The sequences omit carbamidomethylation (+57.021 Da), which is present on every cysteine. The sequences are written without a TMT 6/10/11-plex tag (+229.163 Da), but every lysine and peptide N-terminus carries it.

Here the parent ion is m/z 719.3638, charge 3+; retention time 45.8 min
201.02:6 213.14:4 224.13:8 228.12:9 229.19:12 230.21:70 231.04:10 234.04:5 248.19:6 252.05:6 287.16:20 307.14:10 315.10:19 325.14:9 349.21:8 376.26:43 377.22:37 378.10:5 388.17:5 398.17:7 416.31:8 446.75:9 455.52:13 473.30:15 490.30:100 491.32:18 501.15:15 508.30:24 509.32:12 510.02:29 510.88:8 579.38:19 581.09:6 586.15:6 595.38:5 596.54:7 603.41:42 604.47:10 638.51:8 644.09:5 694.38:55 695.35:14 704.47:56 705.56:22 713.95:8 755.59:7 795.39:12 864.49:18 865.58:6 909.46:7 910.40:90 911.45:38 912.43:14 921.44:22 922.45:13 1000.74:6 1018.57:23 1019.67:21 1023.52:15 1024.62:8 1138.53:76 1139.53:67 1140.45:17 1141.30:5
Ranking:
1. FMADTDLDPGCTLNK 99%
Mods: only the fixed ones
Chemical formula: C87[13C]8H152N20[15N]2O30S2
Calculated mass: 2155.0695 Da
Intensity explained: 66%
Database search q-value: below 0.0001
Taxon: Mus musculus
Observed mass: 2155.070 Da
Order taken from the database: F1-M2
Explained peaks:
m/z 349.21: a1
m/z 376.26: y1
m/z 398.17: b5(2+)
m/z 473.30: y2-NH3
m/z 490.30: y2
m/z 491.32: y2 M+1
m/z 508.30: b2
m/z 510.02: y7(2+)
m/z 579.38: b3
m/z 603.41: y3
m/z 604.47: y3 M+1
m/z 694.38: b4
m/z 695.35: b4 M+1
m/z 704.47: y4
m/z 705.56: y4 M+1
m/z 795.39: b5
m/z 864.49: y5
m/z 865.58: y5 M+1
m/z 910.40: b6
m/z 911.45: b6 M+1
m/z 921.44: y6
m/z 922.45: y6 M+1
m/z 1018.57: y7
m/z 1023.52: b7
m/z 1024.62: b7 M+1
m/z 1138.53: b8
m/z 1139.53: b8 M+1

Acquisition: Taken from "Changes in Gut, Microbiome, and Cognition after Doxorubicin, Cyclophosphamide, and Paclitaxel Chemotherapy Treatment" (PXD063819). Species: Mus musculus. Proteins were cut into peptides with trypsin. Analysis was carried out on Orbitrap Eclipse. Fragment m/z values are accurate only to about 0.5.